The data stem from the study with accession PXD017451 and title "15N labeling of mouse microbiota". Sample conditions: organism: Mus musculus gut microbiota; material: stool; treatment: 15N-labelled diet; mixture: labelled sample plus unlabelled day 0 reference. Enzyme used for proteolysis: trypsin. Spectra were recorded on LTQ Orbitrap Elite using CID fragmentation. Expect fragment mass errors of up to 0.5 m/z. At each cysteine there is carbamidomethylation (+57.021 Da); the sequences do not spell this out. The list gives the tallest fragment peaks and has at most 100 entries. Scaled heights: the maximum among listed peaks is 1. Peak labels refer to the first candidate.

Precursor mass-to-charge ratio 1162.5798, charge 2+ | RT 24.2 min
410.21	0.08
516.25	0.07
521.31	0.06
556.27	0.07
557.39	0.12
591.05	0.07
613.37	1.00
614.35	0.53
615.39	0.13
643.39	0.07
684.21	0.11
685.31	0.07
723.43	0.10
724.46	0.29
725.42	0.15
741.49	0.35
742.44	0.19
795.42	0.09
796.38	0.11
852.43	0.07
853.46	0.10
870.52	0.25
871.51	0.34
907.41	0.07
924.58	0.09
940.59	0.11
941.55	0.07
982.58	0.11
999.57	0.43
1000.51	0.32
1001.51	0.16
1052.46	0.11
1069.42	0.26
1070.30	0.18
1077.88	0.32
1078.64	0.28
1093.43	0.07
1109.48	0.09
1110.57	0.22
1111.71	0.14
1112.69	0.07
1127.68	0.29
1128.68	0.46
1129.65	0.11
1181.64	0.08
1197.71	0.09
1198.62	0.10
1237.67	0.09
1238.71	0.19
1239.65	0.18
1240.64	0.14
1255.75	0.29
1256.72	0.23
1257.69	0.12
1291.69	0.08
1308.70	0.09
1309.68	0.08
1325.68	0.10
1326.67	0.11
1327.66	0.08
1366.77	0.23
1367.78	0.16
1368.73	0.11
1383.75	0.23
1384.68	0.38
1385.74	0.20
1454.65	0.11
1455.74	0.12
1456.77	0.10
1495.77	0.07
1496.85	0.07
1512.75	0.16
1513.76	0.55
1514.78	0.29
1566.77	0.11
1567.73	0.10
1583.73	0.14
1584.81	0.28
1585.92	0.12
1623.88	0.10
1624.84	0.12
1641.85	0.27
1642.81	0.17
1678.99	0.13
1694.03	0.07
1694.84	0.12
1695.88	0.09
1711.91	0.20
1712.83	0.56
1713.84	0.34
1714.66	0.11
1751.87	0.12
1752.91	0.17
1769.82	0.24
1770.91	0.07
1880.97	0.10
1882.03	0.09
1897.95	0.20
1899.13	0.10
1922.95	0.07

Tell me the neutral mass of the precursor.
2323.145 Da, the result of (m/z minus 1.00728) times 2.

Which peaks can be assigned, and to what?
516.25 -> y(4)+; 613.37 -> y(5)+ +P; 741.49 -> y(6)+ +Q; 870.52 -> y(7)+ +E; 999.57 -> y(8)+ +E; 1127.68 -> y(9)+ +Q; 1255.75 -> y(10)+ +Q; 1383.75 -> y(11)+ +Q; 1512.75 -> y(12)+ +E; 1077.88 -> y(17)++; 556.27 -> b(5)+; 941.55 -> b(8)+ +QQE; 1197.71 -> b(10)+ +QQ; 1325.68 -> b(11)+ +Q; 1454.65 -> b(12)+ +E; 1583.73 -> b(13)+ +E; 1711.91 -> b(14)+ +Q; 723.43 -> y(6)-H2O+; 724.46 -> y(6)-NH3+; 852.43 -> y(7)-H2O+; 853.46 -> y(7)-NH3+; 982.58 -> y(8)-NH3+; 1110.57 -> y(9)-NH3+; 1237.67 -> y(10)-H2O+; 1495.77 -> y(12)-NH3+; 1751.87 -> y(14)-NH3+; 410.21 -> b(4)-H2O+; 795.42 -> b(7)-NH3+; 924.58 -> b(8)-NH3+; 1052.46 -> b(9)-NH3+; 1308.70 -> b(11)-NH3+; 1566.77 -> b(13)-NH3+; 1694.84 -> b(14)-NH3+; 614.35 -> y(5)+ M+1; 725.42 -> y(6)-NH3+ M+1; 742.44 -> y(6)+ M+1; 1000.51 -> y(8)+ M+1; 1111.71 -> y(9)-NH3+ M+1; 1256.72 -> y(10)+ M+1; 1309.68 -> b(11)-NH3+ M+1; 1455.74 -> b(12)+ M+1; 1496.85 -> y(12)-NH3+ M+1; 1567.73 -> b(13)-NH3+ M+1; 1695.88 -> b(14)-NH3+ M+1

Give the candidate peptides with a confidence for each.
GLKEQQQEQQQEEQPLEVR
Posterior probability: 99%